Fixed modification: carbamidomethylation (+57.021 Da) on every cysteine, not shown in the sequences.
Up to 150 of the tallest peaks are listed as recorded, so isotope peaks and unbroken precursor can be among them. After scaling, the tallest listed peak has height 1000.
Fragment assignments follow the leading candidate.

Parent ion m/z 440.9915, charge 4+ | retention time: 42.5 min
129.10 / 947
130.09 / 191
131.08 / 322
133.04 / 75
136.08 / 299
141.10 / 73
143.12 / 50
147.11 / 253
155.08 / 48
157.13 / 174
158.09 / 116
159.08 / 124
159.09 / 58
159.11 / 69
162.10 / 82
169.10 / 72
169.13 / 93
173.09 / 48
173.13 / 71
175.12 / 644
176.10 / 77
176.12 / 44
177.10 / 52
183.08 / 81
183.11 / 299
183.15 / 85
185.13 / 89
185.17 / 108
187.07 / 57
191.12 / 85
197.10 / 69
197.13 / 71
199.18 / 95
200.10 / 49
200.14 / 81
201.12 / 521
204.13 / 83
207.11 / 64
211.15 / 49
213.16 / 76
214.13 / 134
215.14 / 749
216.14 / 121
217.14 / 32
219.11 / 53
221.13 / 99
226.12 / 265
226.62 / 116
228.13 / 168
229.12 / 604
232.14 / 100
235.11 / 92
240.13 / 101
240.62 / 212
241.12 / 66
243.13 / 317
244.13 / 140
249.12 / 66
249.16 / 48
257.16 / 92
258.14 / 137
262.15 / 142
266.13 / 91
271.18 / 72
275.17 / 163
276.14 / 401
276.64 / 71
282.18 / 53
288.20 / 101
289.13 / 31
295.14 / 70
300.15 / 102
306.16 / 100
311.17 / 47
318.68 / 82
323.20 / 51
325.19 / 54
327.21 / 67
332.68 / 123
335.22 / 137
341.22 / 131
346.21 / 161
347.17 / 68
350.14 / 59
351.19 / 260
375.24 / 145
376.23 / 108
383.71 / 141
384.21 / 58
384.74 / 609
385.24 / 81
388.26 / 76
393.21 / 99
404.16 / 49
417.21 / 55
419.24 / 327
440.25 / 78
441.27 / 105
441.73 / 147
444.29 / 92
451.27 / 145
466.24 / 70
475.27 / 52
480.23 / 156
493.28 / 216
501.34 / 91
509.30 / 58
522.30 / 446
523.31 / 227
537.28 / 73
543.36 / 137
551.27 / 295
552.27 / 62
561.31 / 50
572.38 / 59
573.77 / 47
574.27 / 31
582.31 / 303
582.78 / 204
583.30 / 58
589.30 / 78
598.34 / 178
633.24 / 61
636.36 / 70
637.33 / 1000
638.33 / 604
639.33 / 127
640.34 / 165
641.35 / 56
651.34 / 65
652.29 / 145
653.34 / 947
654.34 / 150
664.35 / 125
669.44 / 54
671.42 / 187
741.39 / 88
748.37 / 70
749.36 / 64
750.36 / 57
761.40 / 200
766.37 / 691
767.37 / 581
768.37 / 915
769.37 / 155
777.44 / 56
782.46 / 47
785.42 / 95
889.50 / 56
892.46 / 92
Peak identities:
  147.11 y1 +K
  275.17 y2 +Q
  346.21 y3 +A
  493.28 y4 +F
  640.34 y5 +F
  741.39 y6 +T
  214.13 b2 +GR
  351.19 b3 +H
  176.10 b3^2
  480.23 b4 +E
  240.62 b4^2
  551.27 b5 +A
  276.14 b5^2
  664.35 b6 +L
  332.68 b6^2
  777.44 b7 +L
  892.46 b8 +D
  561.31 b10^2 +KT
  129.10 y1-H2O
  130.09 y1-NH3
  257.16 y2-H2O
  258.14 y2-NH3
  475.27 y4-H2O
  197.10 b2-NH3
  323.20 a3
  636.36 a6
  241.12 b4^2+i
  276.64 b5^2+i
  552.27 b5+i
  641.35 y5+i
Candidate sequences:
1. GRHEALLDKTFFAQK, high, 99%
PTMs: none
Elemental formula: C80H125N23O22
Monoisotopic mass: 1759.9370 Da
Cleavages seen: 13 of 14
From protein: Dipeptidyl-peptidase (MXAN_3774, Q1D5W7)
Residues: 331-345
Species: Myxococcus xanthus
Stretches of unproven order: G1-R2
Apparently also in the isolation window: HQSLADPALLAGK (3+), giving y2 204.13, b2 266.13, y4 388.26, b4 466.24, b5 537.28, y6 572.38, b7 749.36

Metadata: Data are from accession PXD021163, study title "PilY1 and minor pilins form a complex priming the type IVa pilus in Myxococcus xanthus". Sample species: Myxococcus xanthus DK 1622. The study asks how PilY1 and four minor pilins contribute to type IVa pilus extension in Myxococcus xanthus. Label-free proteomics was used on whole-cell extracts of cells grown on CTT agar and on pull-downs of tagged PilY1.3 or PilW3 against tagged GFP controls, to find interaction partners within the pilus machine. Recorded for this sample: strain: DK1622 derivative. The digesting enzyme was trypsin. The mass spectrometer used for acquisition was Q Exactive.